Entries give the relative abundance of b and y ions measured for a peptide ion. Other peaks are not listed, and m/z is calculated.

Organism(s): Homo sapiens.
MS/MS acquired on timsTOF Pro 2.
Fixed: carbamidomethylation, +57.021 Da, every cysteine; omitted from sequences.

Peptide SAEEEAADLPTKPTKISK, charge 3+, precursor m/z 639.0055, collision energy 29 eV
234.145[0.12] (y_2+)
288.119[0.17] (b_3+)
347.229[0.09] (y_3+)
417.162[0.28] (b_4+)
475.324[0.11] (y_4+)
500.314[0.24] (y_9++)
546.204[0.27] (b_5+)
556.856[0.19] (y_10++)
576.372[0.13] (y_5+)
614.369[0.34] (y_11++)
617.241[0.14] (b_6+)
649.888[0.45] (y_12++)
673.424[0.25] (y_6+)
685.406[0.93] (y_13++)
688.278[0.13] (b_7+)
749.927[0.46] (y_14++)
801.519[0.09] (y_7+)
803.305[0.10] (b_8+)
814.449[1.00] (y_15++)
878.970[0.46] (y_16++)
884.952[0.17] (b_17++)
902.567[0.09] (y_8+)
914.489[0.14] (y_17++)
916.389[0.07] (b_9+)
999.620[0.20] (y_9+)
1112.704[0.03] (y_10+)
1227.731[0.03] (y_11+)

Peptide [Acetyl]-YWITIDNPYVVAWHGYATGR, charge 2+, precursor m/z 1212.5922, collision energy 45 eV
947.448[0.96] (y_8+)
948.446[0.82] (b_7+)
1018.485[0.77] (y_9+)
1406.699[0.66] (b_11+)
1476.738[0.59] (y_13+)
1477.736[1.00] (b_12+)

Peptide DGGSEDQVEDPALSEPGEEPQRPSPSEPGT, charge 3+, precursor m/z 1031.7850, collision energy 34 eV
274.140[0.53] (y_3+)
403.182[0.30] (y_4+)
561.179[0.22] (b_6+)
576.786[0.42] (y_11++)
587.267[0.30] (y_6+)
641.307[0.33] (y_12++)
674.299[0.25] (y_7+)
689.237[0.27] (b_7+)
771.352[0.30] (y_8+)
782.866[1.00] (y_15++)
788.306[0.37] (b_8+)
847.387[0.41] (y_16++)
890.903[0.28] (y_17++)
917.348[0.14] (b_9+)
927.453[0.14] (y_9+)
947.445[0.41] (y_18++)
1031.490[0.13] (y_20++)
1032.375[0.21] (b_10+)
1055.512[0.25] (y_10+)
1089.003[0.26] (y_21++)
1152.564[0.21] (y_11+)
1153.525[0.31] (y_22++)
1162.001[0.35] (b_22++)
1200.465[0.31] (b_12+)
1203.059[0.14] (y_23++)
1254.044[0.23] (b_24++)
1281.607[0.22] (y_12+)
1313.549[0.10] (b_13+)
1324.602[0.11] (y_25++)
1400.581[0.12] (b_14+)
1410.608[0.32] (b_27++)
1410.650[0.18] (y_13+)
1529.624[0.19] (b_15+)
1564.724[0.19] (y_15+)

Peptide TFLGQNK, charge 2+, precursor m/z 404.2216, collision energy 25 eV
249.123[0.06] (b_2+)
261.156[0.12] (y_2+)
362.207[0.08] (b_3+)
389.214[0.05] (y_3+)
446.236[0.36] (y_4+)
547.287[0.04] (b_5+)
559.320[1.00] (y_5+)
706.388[0.17] (y_6+)

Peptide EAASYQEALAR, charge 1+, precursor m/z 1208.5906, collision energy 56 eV
272.124[0.82] (b_3+)
430.277[1.00] (y_4+)
522.219[0.70] (b_5+)
650.278[0.73] (b_6+)
779.321[0.14] (b_7+)
850.358[0.59] (b_8+)
937.474[0.37] (y_8+)
1008.511[0.77] (y_9+)
1034.479[0.52] (b_10+)
1079.548[0.15] (y_10+)

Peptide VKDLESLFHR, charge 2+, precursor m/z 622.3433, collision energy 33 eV
228.171[0.25] (b_2+)
312.178[0.30] (y_2+)
343.198[0.44] (b_3+)
456.282[0.28] (b_4+)
459.246[0.45] (y_3+)
572.330[0.25] (y_4+)
585.324[0.34] (b_5+)
659.362[0.32] (y_5+)
672.356[0.11] (b_6+)
785.440[0.09] (b_7+)
788.405[0.53] (y_6+)
901.489[0.17] (y_7+)
932.509[0.53] (b_8+)
1016.516[1.00] (y_8+)
1069.568[0.17] (b_9+)
1144.611[0.18] (y_9+)

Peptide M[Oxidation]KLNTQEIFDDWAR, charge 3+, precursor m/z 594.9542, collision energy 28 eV
246.156[0.35] (y_2+)
366.689[0.68] (b_6++)
405.182[0.78] (y_6++)
431.210[0.73] (b_7++)
432.235[0.45] (y_3+)
487.752[1.00] (b_8++)
503.265[0.41] (b_4+)
526.246[0.34] (y_8++)
547.262[0.57] (y_4+)
604.312[0.24] (b_5+)
662.289[0.76] (y_5+)
732.371[0.42] (b_6+)
809.358[0.61] (y_6+)
861.413[0.21] (b_7+)
922.442[0.20] (y_7+)
974.498[0.20] (b_8+)
1051.484[0.40] (y_8+)
1179.543[0.20] (y_9+)

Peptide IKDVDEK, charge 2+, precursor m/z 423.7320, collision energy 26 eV
276.155[0.29] (y_2+)
357.213[0.30] (b_3+)
391.182[0.29] (y_3+)
490.251[0.46] (y_4+)
571.309[0.04] (b_5+)
605.278[0.55] (y_5+)
700.351[0.12] (b_6+)
733.373[1.00] (y_6+)

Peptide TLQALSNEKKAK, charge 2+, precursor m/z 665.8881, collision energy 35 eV
343.198[0.35] (b_3+)
346.245[0.41] (y_3+)
414.235[0.09] (b_4+)
474.340[0.40] (y_4+)
717.425[0.61] (y_6+)
804.457[1.00] (y_7+)
857.436[0.19] (b_8+)
917.541[0.35] (y_8+)
988.579[0.17] (y_9+)
1116.637[0.80] (y_10+)

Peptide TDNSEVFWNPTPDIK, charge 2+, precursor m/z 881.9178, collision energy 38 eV
331.125[0.66] (b_3+)
472.277[1.00] (y_4+)
573.324[0.58] (y_5+)
646.268[0.66] (b_6+)
670.377[0.75] (y_6+)
784.420[0.99] (y_7+)
793.336[0.52] (b_7+)
970.499[0.27] (y_8+)
979.416[0.43] (b_8+)
1093.458[0.15] (b_9+)
1117.568[0.52] (y_9+)
1190.511[0.42] (b_10+)
1216.636[0.68] (y_10+)
1546.754[0.81] (y_13+)

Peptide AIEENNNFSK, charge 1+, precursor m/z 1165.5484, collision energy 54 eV
495.256[0.76] (y_4+)
557.257[0.30] (b_5+)
609.299[0.36] (y_5+)
723.342[0.33] (y_6+)
785.342[0.58] (b_7+)
852.385[0.16] (y_7+)
932.411[0.93] (b_8+)
981.427[1.00] (y_8+)
1019.443[0.31] (b_9+)
1094.511[0.30] (y_9+)

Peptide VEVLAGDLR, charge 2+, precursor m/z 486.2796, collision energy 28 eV
229.118[0.42] (b_2+)
288.203[0.29] (y_2+)
328.187[0.29] (b_3+)
403.230[0.21] (y_3+)
460.251[0.35] (y_4+)
531.289[0.05] (y_5+)
644.373[1.00] (y_6+)
743.441[0.49] (y_7+)
872.484[0.58] (y_8+)

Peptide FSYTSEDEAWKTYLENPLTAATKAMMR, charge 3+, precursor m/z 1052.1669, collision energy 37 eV
737.380[1.00] (y_6+)
808.417[0.46] (y_7+)
879.454[0.50] (y_8+)
980.502[0.51] (y_9+)
1088.000[0.52] (b_18++)
1138.523[0.67] (b_19++)
1174.042[0.39] (b_20++)
1209.560[0.60] (b_21++)